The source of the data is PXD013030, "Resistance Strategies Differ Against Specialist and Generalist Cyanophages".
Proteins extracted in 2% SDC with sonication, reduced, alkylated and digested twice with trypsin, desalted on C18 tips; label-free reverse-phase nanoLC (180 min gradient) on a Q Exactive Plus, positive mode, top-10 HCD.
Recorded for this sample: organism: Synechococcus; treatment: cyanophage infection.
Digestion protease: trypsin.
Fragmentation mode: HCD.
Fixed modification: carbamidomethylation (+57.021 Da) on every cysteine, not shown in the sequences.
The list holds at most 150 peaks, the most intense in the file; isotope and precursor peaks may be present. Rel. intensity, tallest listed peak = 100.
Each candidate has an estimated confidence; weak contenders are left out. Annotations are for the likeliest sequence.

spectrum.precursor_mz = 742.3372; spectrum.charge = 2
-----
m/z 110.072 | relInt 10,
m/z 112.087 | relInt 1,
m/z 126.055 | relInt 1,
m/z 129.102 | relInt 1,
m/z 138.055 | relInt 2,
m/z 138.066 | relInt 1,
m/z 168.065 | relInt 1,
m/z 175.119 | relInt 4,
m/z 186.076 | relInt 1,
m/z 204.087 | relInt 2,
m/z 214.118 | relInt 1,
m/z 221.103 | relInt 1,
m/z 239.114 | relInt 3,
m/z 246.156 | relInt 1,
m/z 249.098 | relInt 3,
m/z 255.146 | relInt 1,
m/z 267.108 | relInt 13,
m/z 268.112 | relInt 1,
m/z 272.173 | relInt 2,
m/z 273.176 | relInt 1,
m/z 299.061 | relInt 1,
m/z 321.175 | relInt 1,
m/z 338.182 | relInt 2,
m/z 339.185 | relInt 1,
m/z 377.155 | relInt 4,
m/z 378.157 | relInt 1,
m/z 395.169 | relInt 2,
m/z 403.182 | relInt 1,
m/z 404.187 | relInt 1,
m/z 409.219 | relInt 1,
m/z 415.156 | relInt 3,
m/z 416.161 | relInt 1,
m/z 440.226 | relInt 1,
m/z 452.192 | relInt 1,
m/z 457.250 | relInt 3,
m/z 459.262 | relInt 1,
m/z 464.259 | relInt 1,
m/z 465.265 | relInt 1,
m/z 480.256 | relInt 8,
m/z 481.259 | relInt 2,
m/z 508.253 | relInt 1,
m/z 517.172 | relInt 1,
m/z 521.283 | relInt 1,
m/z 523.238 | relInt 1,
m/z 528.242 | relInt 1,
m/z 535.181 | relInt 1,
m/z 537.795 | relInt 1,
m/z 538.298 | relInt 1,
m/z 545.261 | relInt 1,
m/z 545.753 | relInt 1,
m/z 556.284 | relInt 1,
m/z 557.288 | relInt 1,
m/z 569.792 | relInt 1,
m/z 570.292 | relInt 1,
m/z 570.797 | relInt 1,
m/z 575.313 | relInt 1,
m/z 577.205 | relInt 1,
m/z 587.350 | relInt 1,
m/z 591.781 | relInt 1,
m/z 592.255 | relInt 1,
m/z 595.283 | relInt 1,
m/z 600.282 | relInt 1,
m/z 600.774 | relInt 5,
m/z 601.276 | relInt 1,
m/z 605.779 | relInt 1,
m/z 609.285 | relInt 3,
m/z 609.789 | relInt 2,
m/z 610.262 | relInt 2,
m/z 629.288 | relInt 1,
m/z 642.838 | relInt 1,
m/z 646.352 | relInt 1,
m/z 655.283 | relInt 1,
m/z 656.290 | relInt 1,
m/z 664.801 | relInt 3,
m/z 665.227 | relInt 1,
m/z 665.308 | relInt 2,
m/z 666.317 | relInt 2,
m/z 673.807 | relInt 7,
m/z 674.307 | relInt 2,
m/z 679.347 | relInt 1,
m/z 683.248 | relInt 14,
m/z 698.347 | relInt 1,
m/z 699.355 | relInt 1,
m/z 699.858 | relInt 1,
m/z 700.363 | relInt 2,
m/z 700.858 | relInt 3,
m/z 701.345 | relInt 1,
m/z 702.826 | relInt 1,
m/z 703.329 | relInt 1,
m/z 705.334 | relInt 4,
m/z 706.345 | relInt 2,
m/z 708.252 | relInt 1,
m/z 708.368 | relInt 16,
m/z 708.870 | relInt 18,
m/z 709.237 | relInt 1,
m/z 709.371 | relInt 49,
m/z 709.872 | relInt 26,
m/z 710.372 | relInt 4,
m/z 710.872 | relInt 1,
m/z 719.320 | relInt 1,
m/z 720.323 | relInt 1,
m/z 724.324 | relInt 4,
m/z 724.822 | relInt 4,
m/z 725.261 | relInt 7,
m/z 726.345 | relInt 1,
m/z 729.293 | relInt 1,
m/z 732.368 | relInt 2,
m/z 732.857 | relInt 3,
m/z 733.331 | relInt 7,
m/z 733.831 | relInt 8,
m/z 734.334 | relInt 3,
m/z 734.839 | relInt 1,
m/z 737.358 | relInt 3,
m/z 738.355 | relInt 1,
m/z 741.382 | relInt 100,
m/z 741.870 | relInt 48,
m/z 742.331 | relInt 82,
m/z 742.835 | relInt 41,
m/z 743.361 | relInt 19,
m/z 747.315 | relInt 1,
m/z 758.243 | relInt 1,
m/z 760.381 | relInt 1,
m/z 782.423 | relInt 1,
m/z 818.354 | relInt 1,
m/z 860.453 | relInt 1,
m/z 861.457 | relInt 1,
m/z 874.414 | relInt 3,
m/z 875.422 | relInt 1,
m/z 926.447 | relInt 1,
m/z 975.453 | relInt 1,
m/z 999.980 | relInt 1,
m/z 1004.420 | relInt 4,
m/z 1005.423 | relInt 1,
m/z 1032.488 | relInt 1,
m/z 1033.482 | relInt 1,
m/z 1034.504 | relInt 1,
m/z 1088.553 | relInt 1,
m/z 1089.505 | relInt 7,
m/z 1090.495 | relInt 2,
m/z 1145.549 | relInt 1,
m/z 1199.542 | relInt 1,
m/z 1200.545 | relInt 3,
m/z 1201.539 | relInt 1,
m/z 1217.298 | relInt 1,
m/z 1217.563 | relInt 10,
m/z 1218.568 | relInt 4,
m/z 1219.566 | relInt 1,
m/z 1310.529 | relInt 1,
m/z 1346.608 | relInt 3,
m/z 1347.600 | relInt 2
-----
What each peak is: y1 at 175.119, y2 at 246.156, y3 at 409.219, y4 at 480.256, y5 at 595.283, y6 at 666.317, y7 at 737.358, y8 at 874.414, y10 at 1032.488, y11 at 1089.505, y11^2+ at 545.261, y12 at 1217.563, y12^2+ at 609.285, y13 at 1346.608, y13^2+ at 673.807, b2 at 267.108, b3 at 395.169, b4 at 452.192, b6 at 610.262, b7 at 747.315, b8 at 818.354, b10 at 1004.420, b13^2+ at 655.283, y7-17 at 720.323, y12-17 at 1200.545, y12-18^2+ at 600.282, y12-17^2+ at 600.774, y13-18^2+ at 664.801, b2-18 at 249.098, b3-18 at 377.155, a2 at 239.114, a7 at 719.320, parent-18^2+ at 733.331, parent-17^2+ at 733.831, imm H at 110.072, imm R-17 at 112.087, b2 isotope at 268.112, b3-18 isotope at 378.157, y4 isotope at 481.259, y12-17^2+ isotope at 601.276, y12^2+ isotope at 609.789, y13-18^2+ isotope at 665.308, y13^2+ isotope at 674.307, parent-17^2+ isotope at 734.334, parent-17^2+ 2nd isotope at 734.839, y7 isotope at 738.355, y8 isotope at 875.422, b10 isotope at 1005.423, y10 isotope at 1033.482, y12-17 isotope at 1201.539, y12 isotope at 1218.568, y12 2nd isotope at 1219.566, y13 isotope at 1347.600
ID: HEQGGTHAADAYAR
Confidence: confident
Mass error: -0.1 ppm
Intensity explained: 23%
Observed mass: 1482.660 Da
Order not fixed by the main ion series: G5-T6